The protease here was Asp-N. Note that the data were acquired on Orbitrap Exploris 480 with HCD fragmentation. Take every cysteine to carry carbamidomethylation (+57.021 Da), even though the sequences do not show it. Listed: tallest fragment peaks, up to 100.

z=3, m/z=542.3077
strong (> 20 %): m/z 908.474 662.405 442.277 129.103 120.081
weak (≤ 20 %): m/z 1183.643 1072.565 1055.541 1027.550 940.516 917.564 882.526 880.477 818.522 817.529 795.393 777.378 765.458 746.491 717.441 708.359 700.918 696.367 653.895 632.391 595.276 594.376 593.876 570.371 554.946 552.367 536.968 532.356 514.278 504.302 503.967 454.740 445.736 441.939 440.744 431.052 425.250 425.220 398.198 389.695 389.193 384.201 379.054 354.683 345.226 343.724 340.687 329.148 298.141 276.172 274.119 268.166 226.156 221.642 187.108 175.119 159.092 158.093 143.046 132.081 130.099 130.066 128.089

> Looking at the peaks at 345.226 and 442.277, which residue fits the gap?
Peak-to-peak difference 97.051; matches proline (P), residue mass 97.053.

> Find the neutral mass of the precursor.
It comes to 1623.901 Da, via (m/z − 1.00728) × 3.

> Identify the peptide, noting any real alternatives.
1) DWHRISIFKPGLR, probability 99%

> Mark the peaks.
175.12 y1 | 345.23 y3 | 442.28 y4 | 221.64 y4(2+) | 570.37 y5 | 717.44 y6 | 917.56 y8 | 593.88 y10(2+) | 662.41 y11(2+) | 441.94 y11(3+) | 503.97 y12(3+) | 595.28 b4 | 298.14 b4(2+) | 708.36 b5 | 354.68 b5(2+) | 795.39 b6 | 398.20 b6(2+) | 908.47 b7 | 454.74 b7(2+) | 1055.54 b8 | 1183.64 b9 | 158.09 y1-NH3 | 425.25 y4-NH3 | 653.90 y11-NH3(2+) | 777.38 b6-H2O | 389.19 b6-H2O(2+) | 445.74 b7-H2O(2+) | 274.12 a2 | 880.48 a7 | 1027.55 a8 | 226.16 internal KP | 268.17 internal PGL | 276.17 internal FK | 120.08 immonium F | 159.09 immonium W | 504.30 y12(3+) isotope | 594.38 y10(2+) isotope